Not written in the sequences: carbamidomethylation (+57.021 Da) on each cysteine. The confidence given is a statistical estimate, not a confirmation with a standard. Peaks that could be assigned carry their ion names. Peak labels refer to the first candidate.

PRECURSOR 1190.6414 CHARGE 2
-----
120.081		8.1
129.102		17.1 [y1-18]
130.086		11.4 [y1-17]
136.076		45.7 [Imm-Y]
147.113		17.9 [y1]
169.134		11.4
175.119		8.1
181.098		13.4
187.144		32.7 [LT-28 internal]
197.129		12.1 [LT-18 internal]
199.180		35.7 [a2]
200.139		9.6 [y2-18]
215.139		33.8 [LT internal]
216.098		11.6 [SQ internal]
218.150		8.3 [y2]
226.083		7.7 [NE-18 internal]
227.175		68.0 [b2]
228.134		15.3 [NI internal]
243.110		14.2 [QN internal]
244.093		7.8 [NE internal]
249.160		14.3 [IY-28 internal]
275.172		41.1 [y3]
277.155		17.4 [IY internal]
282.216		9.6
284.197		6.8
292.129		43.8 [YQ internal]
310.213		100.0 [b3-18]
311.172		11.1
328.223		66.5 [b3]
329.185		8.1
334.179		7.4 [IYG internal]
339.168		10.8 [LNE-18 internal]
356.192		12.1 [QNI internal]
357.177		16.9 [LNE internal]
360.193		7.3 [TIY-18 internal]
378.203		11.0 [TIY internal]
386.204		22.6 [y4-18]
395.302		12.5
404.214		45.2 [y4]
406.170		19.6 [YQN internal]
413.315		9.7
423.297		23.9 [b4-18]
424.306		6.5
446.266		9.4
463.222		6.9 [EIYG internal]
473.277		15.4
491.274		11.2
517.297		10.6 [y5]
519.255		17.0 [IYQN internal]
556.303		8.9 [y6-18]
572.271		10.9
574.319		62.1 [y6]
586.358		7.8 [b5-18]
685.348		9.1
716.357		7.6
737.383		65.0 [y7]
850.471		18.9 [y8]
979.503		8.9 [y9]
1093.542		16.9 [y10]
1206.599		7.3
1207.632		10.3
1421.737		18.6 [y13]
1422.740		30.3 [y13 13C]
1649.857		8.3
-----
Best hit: LLTIYQNISQLNEIYGIEGAK (confidence 99%)
Modifications: none
Calculated monoisotopic mass: 2379.2686 Da
Precursor mass error: -0.1 ppm
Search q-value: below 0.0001
Species: Proteus mirabilis
Neutral mass: 2379.268 Da

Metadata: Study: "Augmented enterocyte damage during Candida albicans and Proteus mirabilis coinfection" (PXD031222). Species in the dataset: Candida albicans and Proteus mirabilis HI4320. The sample: strain: HI4320; medium: KBM cell culture medium; treatment: none (unconditioned medium); time: 5 h. Cleavage enzyme: trypsin. Which instrument? Q Exactive HF.